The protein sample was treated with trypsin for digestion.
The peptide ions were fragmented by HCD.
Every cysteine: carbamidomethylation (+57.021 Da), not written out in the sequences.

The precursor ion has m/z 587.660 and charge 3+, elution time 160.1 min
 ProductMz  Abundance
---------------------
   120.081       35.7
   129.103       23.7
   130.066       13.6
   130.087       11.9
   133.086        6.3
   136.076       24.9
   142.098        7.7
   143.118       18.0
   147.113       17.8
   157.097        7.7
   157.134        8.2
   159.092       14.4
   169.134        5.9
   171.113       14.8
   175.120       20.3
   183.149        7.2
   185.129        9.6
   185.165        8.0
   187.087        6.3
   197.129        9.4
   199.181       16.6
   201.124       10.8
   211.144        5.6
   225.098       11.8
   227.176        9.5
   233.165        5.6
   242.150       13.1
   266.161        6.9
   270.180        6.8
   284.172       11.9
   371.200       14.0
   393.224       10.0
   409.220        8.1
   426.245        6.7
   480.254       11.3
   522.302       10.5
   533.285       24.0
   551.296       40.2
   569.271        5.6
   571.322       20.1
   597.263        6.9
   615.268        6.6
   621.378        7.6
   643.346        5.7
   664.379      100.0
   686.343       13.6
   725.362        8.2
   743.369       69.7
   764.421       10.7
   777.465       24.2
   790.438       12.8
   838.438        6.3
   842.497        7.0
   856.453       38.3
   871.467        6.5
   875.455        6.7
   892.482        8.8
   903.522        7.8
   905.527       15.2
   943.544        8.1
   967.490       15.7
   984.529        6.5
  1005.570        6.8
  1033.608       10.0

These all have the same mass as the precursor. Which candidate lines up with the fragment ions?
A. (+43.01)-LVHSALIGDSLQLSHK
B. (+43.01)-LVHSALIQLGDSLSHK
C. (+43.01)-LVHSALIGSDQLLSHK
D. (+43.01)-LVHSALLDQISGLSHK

Option B, (+43.01)-LVHSALIQLGDSLSHK. Ion matches (b and y): 10 for A, 15 for B, 10 for C and 11 for D.

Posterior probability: 99%
Identified fragments: 147.113 = y1, 284.172 = y2, 371.200 = y3, 571.322 = y5, 686.343 = y6, 743.369 = y7, 856.453 = y8, 984.529 = y9, 157.097 = b1, 393.224 = b3, 480.254 = b4, 551.296 = b5, 664.379 = b6, 777.465 = b7, 905.527 = b8, 130.087 = y1-NH3, 266.161 = y2-H2O, 725.362 = y7-H2O, 838.438 = y8-H2O, 967.490 = y9-NH3, 533.285 = b5-H2O, 129.103 = a1, 143.118 = int(LG-CO), 157.134 = int(AL-CO), 171.113 = int(LG), 185.129 = int(AL), 199.181 = int(LI-CO), 201.124 = int(SL), 225.098 = int(HS), 227.176 = int(LI), 242.150 = int(IQ), 409.220 = int(HSAL)